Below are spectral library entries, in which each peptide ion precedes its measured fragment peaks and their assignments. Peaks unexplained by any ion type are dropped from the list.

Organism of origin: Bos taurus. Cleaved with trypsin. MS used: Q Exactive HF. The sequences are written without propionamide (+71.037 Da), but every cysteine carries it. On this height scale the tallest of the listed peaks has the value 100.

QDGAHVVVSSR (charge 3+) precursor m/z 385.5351
84.0449 34 imm Q-NH3
88.0392 8 imm D
101.0713 37 a1
110.0715 53 imm H
129.0657 16 GA internal
158.0924 11 y1-NH3
171.1489 14 VV-CO internal
175.1194 37 y1
199.1454 6 VV internal
216.0984 5 a2
227.0661 17 b2-NH3
245.1246 6 y2-NH3
246.1036 28 b5-H2O^2
262.1505 13 y2
266.1244 15 GAH internal
295.6378 17 b6-H2O^2
331.1706 6 y3-H2O
332.1572 9 y3-NH3
345.1729 6 b7-H2O^2
349.1833 85 y3
354.1421 11 b4-H2O
365.1922 8 GAHV internal
379.5324 8 parent-H2O^3
392.2257 13 y7^2
427.7404 6 y8^2
448.2521 100 y4
456.2557 16 y9^2
491.1979 31 b5-H2O
492.1865 37 b5-NH3
509.2104 7 b5
513.7656 15 y10^2
547.3196 88 y5
591.2535 34 b6-NH3
646.3890 36 y6
690.3232 20 b7-NH3
Confidence: 99%

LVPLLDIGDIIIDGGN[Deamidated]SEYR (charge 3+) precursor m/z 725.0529
173.0554 5 GD internal
175.1188 13 y1
183.1487 10 PL-CO internal
185.1648 38 a2
199.1807 23 LL-CO internal
201.1230 12 LD-CO internal
211.1436 15 PL internal
213.1599 18 b2
227.1759 19 LL internal
229.1176 11 LD internal
286.1385 7 DIG internal
321.1514 6 y2-NH3
324.2267 9 PLL internal
338.1840 20 y2
342.2006 7 LLD internal
399.2233 5 LDIG internal
439.2552 39 PLLD internal
467.2248 8 y3
536.3822 5 b5
552.3365 13 PLLDI internal
554.2549 53 y4
651.4105 6 b6
669.2837 19 y5
783.3258 78 y7
880.3403 11 y8-H2O
898.3512 100 y8
936.5306 10 b9
993.4235 7 y9-H2O
1011.4315 50 y9
1049.6179 8 b10
1124.5121 12 y10
1409.6404 8 y13
Confidence: 99%

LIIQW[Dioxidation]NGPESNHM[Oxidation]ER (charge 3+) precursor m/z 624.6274
175.1189 23 y1
199.1805 100 a2
227.1756 57 b2
304.1622 11 y2
451.1969 10 y3
508.2174 15 y8^2
536.7316 14 y9^2
588.2592 8 y4
694.2726 14 y11-NH3^2
702.7809 11 y11^2
757.8060 12 y12-H2O^2
758.3027 37 y12-NH3^2
766.8112 14 y12^2
791.3605 18 y13-CH4SO^2
814.8461 14 y13-NH3^2
823.3573 32 y13^2
1008.4493 7 y9-CH4SO
1015.4232 9 y8
1072.4496 11 y9
1186.4928 7 y10
Confidence: 90%